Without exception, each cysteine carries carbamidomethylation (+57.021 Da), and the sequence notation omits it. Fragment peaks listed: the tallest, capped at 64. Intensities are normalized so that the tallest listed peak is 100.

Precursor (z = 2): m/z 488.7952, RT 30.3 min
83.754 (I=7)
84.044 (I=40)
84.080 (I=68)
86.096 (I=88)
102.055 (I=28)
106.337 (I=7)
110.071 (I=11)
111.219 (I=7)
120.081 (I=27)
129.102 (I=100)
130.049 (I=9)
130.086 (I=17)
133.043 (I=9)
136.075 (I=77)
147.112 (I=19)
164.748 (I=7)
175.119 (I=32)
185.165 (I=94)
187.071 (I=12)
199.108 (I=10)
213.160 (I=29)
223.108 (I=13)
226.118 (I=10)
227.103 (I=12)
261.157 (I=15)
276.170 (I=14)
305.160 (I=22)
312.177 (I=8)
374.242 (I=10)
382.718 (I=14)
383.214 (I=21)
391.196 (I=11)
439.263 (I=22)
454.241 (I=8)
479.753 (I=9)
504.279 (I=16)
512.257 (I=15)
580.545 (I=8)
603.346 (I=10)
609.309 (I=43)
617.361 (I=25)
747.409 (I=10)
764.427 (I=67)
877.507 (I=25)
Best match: VLFKDLNK (confidence 0.99)
Formula: C46H77N11O12 | Monoisotopic mass: 975.5753 Da | Mass error: +0.5 ppm | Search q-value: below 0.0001 | Protein: Eukaryotic porin protein (TGME49_263300, A0A125YUK0) | Protein's organism: Toxoplasma gondii | Observed mass: 975.576 Da | Order taken from the database: K4-D5
Assignments: 147.112 y1; 261.157 y2; 374.242 y3; 617.361 y5; 764.427 y6; 382.718 y6++; 877.507 y7; 439.263 y7++; 213.160 b2; 603.346 b5; 129.102 y1-H2O; 130.086 y1-NH3; 747.409 y6-NH3; 185.165 a2; 276.170 int(FK); 391.196 int(FKD); 504.279 int(LFKD); 84.080 immonium K-NH3; 86.096 immonium L/I; 120.081 immonium F

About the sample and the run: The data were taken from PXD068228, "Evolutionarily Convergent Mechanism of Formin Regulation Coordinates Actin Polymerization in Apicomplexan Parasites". Species sampled: Toxoplasma gondii ME49. Sample conditions: strain: ME49; extract: in-gel tryptic digest. Enzyme: trypsin. The instrument used was Orbitrap Eclipse.